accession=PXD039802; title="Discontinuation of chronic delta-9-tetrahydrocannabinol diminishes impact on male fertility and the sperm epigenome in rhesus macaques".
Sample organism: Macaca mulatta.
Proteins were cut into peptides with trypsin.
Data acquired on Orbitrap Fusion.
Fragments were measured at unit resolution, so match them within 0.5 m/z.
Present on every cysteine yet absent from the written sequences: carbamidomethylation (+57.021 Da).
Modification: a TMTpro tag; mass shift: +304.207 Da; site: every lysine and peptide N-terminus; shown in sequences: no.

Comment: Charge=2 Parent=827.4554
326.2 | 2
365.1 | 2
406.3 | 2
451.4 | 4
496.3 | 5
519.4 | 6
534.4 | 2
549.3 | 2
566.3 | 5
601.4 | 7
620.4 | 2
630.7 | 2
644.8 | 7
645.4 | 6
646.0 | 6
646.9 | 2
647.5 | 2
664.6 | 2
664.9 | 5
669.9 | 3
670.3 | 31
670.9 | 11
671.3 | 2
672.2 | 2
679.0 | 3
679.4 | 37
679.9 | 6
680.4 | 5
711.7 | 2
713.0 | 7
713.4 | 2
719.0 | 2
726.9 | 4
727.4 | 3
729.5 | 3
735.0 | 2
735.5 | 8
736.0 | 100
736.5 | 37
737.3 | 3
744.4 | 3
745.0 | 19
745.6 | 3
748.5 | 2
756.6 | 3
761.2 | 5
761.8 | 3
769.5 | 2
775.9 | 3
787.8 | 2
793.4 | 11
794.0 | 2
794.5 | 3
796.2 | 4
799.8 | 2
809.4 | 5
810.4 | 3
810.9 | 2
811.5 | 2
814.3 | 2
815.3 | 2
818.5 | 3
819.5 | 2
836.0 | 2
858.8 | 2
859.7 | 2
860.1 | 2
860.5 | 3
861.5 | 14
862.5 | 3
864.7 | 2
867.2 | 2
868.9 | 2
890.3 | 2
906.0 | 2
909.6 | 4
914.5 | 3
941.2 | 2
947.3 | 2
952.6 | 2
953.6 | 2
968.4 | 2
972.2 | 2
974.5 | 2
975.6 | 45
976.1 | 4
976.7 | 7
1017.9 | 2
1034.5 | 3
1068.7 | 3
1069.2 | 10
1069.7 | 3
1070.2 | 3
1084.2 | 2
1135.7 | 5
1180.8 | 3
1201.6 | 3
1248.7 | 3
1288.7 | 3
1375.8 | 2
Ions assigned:
* 519.4 = b2+
* 620.4 = b3+
* 679.4 = y6+
* 748.5 = b4+
* 793.4 = y7+
* 818.5 = prec-H2O++
* 861.5 = b5+
* 862.5 = b5+ M+1
* 975.6 = b6+
* 1034.5 = y9+
* 1135.7 = y10+
* 1201.6 = b8+
* 1248.7 = y11+
* 1288.7 = b9+
* 1375.8 = b10+
Call: TLTQLNPESSLF 99%
PTMs: only the fixed ones; Chemical formula: C68[13C]7H121N15[15N]2O24; Theoretical neutral mass: 1652.8946 Da; Precursor mass error: +1.0 ppm; Intensity explained: 24%; Bonds covered: 9 of 11; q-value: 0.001; Precursor neutral mass: 1652.896 Da